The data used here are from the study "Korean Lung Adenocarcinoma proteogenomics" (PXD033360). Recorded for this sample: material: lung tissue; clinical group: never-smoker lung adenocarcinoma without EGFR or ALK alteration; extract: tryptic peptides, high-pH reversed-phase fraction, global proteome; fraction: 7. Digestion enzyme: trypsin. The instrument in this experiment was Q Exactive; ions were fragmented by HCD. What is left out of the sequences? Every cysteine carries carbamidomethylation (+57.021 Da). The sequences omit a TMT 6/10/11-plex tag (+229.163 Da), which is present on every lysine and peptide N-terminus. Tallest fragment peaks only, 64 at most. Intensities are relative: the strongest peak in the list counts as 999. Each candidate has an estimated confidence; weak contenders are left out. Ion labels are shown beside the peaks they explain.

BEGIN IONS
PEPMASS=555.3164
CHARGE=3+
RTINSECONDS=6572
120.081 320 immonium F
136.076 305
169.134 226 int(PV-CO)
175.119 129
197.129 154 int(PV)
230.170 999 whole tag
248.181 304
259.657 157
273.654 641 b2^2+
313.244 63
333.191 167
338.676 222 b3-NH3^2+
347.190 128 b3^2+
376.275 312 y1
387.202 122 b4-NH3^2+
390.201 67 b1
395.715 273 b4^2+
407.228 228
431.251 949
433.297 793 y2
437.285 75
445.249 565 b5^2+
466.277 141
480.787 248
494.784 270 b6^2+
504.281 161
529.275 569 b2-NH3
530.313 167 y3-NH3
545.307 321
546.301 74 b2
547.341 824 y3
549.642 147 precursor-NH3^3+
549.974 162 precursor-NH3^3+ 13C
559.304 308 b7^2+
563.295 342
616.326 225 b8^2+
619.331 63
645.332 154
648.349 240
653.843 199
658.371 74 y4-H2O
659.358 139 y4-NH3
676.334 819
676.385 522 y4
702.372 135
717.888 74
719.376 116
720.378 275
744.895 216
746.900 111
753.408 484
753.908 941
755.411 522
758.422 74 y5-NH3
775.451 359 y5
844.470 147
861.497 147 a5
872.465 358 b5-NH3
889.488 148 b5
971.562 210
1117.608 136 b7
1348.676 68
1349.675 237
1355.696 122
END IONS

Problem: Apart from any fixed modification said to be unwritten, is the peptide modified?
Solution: The answer is no.

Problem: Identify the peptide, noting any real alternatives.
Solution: CRFPVVENGK (very strong)

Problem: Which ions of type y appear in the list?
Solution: y1, y2, y3, y4 and y5.

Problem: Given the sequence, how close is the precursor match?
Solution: Since the calculated m/z is 555.3167, the error works out to -0.5 ppm.